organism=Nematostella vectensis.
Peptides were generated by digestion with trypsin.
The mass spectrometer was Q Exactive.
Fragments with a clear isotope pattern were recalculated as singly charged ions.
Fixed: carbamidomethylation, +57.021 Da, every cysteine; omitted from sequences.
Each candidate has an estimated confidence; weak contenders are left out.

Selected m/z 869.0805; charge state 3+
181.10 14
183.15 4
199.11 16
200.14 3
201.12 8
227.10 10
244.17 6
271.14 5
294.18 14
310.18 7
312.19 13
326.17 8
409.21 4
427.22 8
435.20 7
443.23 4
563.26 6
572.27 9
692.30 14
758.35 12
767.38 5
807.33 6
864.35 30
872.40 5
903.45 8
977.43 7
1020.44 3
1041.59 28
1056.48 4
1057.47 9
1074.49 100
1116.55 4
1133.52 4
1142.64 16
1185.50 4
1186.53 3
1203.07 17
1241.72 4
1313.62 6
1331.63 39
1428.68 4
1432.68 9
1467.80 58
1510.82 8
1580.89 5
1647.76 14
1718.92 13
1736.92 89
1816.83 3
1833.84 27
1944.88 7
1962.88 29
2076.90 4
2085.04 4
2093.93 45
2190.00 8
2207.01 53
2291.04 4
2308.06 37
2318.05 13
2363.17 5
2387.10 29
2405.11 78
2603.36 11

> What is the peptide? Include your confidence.
1. SIPTLMEWNTTKEPLGDEQCQK, 99%

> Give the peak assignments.
435.20 is y3+; 563.26 is y4+; 692.30 is y5+; 807.33 is y6+; 864.35 is y7+; 977.43 is y8+; 1074.49 is y9+; 1331.63 is y11+; 1432.68 is y12+; 1647.76 is y14+; 1833.84 is y15+; 1962.88 is y16+; 2093.93 is y17+; 2207.01 is y18+; 2308.06 is y19+; 2405.11 is y20+; 1203.07 is y20++; 201.12 is b2+; 1056.48 is y9-H2O+; 1057.47 is y9-NH3+; 1313.62 is y11-H2O+; 758.35 is y13-H2O++; 1816.83 is y15-NH3+; 1944.88 is y16-H2O+; 2076.90 is y17-NH3+; 2291.04 is y19-NH3+; 2387.10 is y20-H2O+; 181.10 is PT-H2O internal; 199.11 is PT internal; 227.10 is EP internal; 294.18 is IPT-H2O internal; 312.19 is IPT internal; 443.23 is PTLM internal; 572.27 is PTLME internal